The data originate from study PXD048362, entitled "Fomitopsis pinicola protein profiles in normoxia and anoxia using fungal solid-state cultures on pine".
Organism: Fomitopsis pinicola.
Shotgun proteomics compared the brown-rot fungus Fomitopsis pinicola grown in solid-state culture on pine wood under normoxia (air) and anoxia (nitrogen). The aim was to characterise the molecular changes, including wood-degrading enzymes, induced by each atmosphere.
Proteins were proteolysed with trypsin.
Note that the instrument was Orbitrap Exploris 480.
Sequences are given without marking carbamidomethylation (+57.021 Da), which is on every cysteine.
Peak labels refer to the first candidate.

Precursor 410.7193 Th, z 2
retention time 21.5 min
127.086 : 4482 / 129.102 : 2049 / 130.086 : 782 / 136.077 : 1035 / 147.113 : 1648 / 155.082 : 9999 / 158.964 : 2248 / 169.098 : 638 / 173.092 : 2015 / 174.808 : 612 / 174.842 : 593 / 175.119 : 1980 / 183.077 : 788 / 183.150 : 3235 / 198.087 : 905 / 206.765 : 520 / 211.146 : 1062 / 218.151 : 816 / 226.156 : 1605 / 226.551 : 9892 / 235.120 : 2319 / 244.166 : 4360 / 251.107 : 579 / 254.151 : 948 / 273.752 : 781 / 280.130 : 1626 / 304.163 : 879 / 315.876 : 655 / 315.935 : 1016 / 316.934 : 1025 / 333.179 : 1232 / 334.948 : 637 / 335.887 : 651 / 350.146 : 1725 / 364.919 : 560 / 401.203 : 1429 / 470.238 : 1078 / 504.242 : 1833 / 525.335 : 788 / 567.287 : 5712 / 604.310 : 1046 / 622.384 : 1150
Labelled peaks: a_2 at 127.086 | y_1-H2O at 129.102 | y_1-NH3 at 130.086 | y_1 at 147.113 | b_2 at 155.082 | y_2 at 218.151 | a_3 at 226.156 | b_3 at 254.151 | y_3 at 333.179 | PHD internal at 350.146 | y_4 at 470.238 | y_5 at 567.287
Proposed sequence: GPVPHDAK (confidence 99%)
PTMs: none | Formula: C36H57N11O11 | Error: +0.2 ppm | Explained intensity: 41% | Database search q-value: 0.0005 | Protein match: Mitochondrial carrier protein (FOMPIDRAFT_1023356, S8E8D5) | Position in protein: 16-23 | Measured neutral mass: 819.424 Da | Specificity: one end was not made by the enzyme | Order not shown by the fragments: G1-P2